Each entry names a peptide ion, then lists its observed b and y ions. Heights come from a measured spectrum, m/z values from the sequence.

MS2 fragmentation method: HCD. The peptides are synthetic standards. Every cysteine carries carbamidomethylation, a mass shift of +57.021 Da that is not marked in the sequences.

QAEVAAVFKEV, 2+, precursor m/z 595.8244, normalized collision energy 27
<pre>
118.086(0.14) y1
200.103(0.61) b2
247.129(0.16) y2
311.184(0.02) y5^2+
329.146(0.57) b3
375.224(0.75) y3
428.214(0.20) b4
431.755(0.04) y8^2+
496.277(0.01) y9^2+
499.251(0.10) b5
522.292(0.97) y4
537.285(0.24) b10^2+
570.288(0.18) b6
621.361(0.54) y5
669.357(0.14) b7
692.398(0.77) y6
763.435(1.00) y7
816.425(0.07) b8
862.503(0.32) y8
944.520(0.02) b9
991.546(0.38) y9
1062.583(0.10) y10
1073.563(0.03) b10
</pre>

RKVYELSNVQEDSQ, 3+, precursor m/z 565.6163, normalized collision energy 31
<pre>
147.076(1.00) y1
234.108(0.60) y2
285.203(0.03) b2
338.692(0.03) b5^2+
349.135(0.05) y3
384.272(0.09) b3
395.235(0.09) b6^2+
438.751(0.06) b7^2+
478.178(0.04) y4
495.772(0.50) b8^2+
545.306(0.47) b9^2+
547.335(0.08) b4
606.237(0.03) y5
609.336(0.25) b10^2+
673.857(0.15) b11^2+
676.378(0.20) b5
731.370(0.30) b12^2+
774.886(0.08) b13^2+
789.462(0.15) b6
876.494(0.09) b7
990.537(0.24) b8
1089.605(0.25) b9
1217.664(0.04) b10
</pre>

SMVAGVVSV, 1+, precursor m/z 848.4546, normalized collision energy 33
<pre>
118.086(0.01) y1
205.118(0.17) y2
219.080(0.67) b2
304.187(0.11) y3
318.148(0.63) b3
389.185(0.17) b4
446.207(1.00) b5
545.275(0.56) b6
644.344(0.05) b7
</pre>

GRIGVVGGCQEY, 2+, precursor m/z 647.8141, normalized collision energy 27
<pre>
182.081(0.41) y1
214.130(0.12) b2
311.124(0.08) y2
327.214(0.06) b3
348.711(0.04) b8^2+
384.235(0.06) b4
428.727(0.10) b9^2+
439.182(0.08) y3
483.304(0.60) b5
492.756(0.17) b10^2+
557.277(0.44) b11^2+
582.372(1.00) b6
599.213(0.04) y4
639.394(0.25) b7
656.234(0.01) y5
696.415(0.31) b8
713.256(0.07) y6
812.324(0.09) y7
856.446(0.40) b9
984.504(0.43) b10
1081.498(0.03) y10
1113.547(0.23) b11
</pre>

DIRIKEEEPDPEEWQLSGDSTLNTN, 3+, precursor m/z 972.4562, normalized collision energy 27
<pre>
133.061(0.41) y1
234.108(0.55) y2
348.151(0.32) y3
385.219(0.18) b3
613.307(1.00) b10^2+
626.398(0.18) b5
726.354(0.41) b12^2+
790.876(0.73) b13^2+
883.915(0.32) b14^2+
947.945(0.50) b15^2+
1004.487(0.73) b16^2+
1013.526(0.27) b8
1048.003(0.23) b17^2+
1134.027(0.36) b19^2+
1177.543(0.23) b20^2+
1225.606(0.45) b10
1284.609(0.36) b22^2+
1341.630(0.27) b23^2+
</pre>

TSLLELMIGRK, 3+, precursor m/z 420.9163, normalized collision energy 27
<pre>
147.113(0.03) y1
189.087(0.37) b2
237.163(0.07) y4^2+
302.171(0.05) b3
302.684(0.07) y5^2+
303.214(0.01) y2
359.226(0.17) y6^2+
360.235(0.42) y3
415.255(0.13) b4
423.747(0.32) y7^2+
473.319(0.62) y4
480.289(0.95) y8^2+
536.831(1.00) y9^2+
544.298(0.05) b5
580.347(0.75) y10^2+
604.360(0.60) y5
657.382(0.03) b6
717.444(0.48) y6
846.487(0.48) y7
959.571(0.12) y8
</pre>

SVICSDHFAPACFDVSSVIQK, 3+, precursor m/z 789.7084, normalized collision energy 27
<pre>
147.113(0.11) y1
187.108(0.30) b2
275.171(0.16) y2
300.192(0.10) b3
380.732(0.02) y7^2+
388.255(0.20) y3
460.222(0.02) b4
473.708(0.02) b8^2+
487.324(0.06) y4
509.227(0.06) b9^2+
511.779(0.03) y9^2+
557.753(0.05) b10^2+
574.356(0.17) y5
591.795(0.07) y10^2+
593.271(0.06) b11^2+
661.388(0.64) y6
662.281(0.02) b6
673.287(0.10) b12^2+
675.840(0.52) y12^2+
746.821(0.03) b13^2+
760.456(0.33) y7
799.340(0.07) b7
804.334(0.09) b14^2+
853.422(0.03) y15^2+
853.869(0.06) b15^2+
875.483(0.51) y8
910.935(0.02) y16^2+
946.409(0.17) b8
954.451(0.07) y17^2+
1017.446(1.00) b9
1022.552(0.34) y9
1034.467(0.20) y18^2+
1091.009(0.25) y19^2+
1182.582(0.17) y10
1185.536(0.26) b11
1253.620(0.07) y11
1345.566(0.10) b12
1350.672(0.13) y12
1492.635(0.03) b13
1607.662(0.03) b14
</pre>